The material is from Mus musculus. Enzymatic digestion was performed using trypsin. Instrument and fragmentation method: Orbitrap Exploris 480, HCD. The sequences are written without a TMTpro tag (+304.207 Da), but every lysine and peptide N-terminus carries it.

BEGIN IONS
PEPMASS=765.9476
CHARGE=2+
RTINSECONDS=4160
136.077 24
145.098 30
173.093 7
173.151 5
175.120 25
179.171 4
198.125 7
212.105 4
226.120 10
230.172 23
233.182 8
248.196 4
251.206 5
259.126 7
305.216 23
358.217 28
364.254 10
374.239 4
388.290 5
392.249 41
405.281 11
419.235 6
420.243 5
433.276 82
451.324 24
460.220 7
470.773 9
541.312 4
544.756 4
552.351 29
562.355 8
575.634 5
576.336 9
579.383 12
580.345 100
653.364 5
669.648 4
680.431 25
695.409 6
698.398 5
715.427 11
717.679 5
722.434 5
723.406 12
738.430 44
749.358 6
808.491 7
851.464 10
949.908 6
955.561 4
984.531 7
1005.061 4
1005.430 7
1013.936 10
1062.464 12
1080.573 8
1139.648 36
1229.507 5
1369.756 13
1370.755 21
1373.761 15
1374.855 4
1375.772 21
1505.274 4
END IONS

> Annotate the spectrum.
305.216: intact tag
364.254: a1
392.249: b1
451.324: y1
460.220: int PSFQ
562.355: y2-NH3
576.336: b3
579.383: y2
680.431: y3
695.409: a4
723.406: b4
808.491: y4
851.464: b5
955.561: y5
1080.573: b7
1139.648: y7

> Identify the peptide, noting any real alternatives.
SPSFQTQK [99%]

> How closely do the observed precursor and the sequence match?
The error is +7.0 ppm relative to the theoretical m/z of 765.9422.

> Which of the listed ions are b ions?
b1, b3, b4, b5 and b7.

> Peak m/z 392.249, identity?
m/z 392.249 is labelled b1, which refers to the first residue (S), charge 1+.